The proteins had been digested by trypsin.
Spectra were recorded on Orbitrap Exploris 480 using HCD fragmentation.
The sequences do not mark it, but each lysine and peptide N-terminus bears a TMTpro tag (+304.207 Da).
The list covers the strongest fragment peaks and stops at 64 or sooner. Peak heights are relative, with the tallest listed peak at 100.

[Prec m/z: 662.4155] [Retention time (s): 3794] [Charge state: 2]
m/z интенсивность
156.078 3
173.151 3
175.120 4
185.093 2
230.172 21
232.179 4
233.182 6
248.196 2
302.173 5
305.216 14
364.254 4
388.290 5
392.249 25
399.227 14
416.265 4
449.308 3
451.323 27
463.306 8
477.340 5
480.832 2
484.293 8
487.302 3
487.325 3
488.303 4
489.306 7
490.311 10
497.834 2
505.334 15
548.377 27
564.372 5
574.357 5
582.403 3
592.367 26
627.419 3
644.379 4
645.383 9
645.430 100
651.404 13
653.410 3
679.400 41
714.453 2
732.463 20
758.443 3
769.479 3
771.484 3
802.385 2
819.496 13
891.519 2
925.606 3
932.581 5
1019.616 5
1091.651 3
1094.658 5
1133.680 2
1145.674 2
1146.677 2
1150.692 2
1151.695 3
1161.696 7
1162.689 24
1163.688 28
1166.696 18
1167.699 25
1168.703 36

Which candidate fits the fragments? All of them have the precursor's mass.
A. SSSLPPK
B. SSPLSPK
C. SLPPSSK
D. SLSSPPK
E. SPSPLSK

Choice D (SLSSPPK). Matched b and y ions: 6 for A, 4 for B, 5 for C, 10 for D and 4 for E.

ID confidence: 0.99
Ion assignments: 185.09: internal-SP, 305.22: cleaved tag, 364.25: a1, 392.25: b1, 451.32: y1, 477.34: a2, 487.33: b2-H2O, 505.33: b2, 548.38: y2, 564.37: a3, 574.36: b3-H2O, 592.37: b3, 627.42: y3-H2O, 645.43: y3, 651.40: a4, 653.41: parent-H2O++, 679.40: b4, 714.45: y4-H2O, 732.46: y4, 758.44: b5-H2O, 819.50: y5, 932.58: y6